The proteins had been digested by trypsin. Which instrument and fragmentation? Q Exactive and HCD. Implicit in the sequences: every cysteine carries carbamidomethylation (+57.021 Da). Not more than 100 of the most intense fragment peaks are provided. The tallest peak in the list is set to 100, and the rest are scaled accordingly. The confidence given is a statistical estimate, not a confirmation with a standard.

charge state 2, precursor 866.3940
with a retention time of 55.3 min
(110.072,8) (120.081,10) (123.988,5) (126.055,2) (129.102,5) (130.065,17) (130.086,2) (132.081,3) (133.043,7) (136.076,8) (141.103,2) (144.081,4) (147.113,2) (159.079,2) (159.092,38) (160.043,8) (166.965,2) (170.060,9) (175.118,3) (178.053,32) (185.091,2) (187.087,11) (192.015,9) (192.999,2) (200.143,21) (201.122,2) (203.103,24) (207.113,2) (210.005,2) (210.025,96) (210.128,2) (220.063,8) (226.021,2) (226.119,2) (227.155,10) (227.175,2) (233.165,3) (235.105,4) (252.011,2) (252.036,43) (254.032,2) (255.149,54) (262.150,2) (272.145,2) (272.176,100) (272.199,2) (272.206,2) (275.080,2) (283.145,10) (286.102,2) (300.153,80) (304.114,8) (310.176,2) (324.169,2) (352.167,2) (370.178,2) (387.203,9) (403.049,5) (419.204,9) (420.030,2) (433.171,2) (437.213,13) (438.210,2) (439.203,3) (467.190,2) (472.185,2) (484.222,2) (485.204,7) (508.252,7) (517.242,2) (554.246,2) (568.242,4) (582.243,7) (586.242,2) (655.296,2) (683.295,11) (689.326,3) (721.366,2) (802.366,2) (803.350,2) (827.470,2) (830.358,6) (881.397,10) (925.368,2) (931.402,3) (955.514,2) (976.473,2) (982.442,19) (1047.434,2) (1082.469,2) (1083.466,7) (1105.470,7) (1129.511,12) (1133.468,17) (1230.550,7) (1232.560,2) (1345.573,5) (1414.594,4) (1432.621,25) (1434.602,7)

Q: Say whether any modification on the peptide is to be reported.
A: No.

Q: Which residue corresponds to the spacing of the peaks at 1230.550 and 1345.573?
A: The gap comes to 115.023. The residue that fits is aspartate (D), residue mass 115.027.

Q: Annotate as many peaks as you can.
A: 203.103 y2 +PS, 300.153 y3 +P, 437.213 y4 +H, 508.252 y5 +A, 721.366 y7 +NV, 881.397 y8 +C, 982.442 y9 +T, 1129.511 y10 +F, 1230.550 y11 +T, 1345.573 y12 +D, 387.203 b3 +WLS, 1432.621 b12, 185.091 y2-18, 419.204 y4-18, 484.222 b4-18, 1414.594 b12-18, 272.176 a2, 201.122 int LS, 275.080 int CN, 286.102 int SDT-18, 304.114 int SDT, 110.072 Imm-H, 120.081 Imm-F, 133.043 Imm-C(cam), 159.092 Imm-W

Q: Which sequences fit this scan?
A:
- WLSDTFTCNVAHPPS: 0.99

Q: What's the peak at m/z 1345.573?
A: The annotation at m/z 1345.573 is y12, which stands for the last 12 residues (DTFTCNVAHPPS), charge 1+.

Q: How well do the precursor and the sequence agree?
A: A theoretical m/z of 866.3934 puts the error at +0.7 ppm.

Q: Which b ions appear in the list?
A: b3 and b12.

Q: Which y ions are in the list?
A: y2, y3, y4, y5, y7, y8, y9, y10, y11 and y12.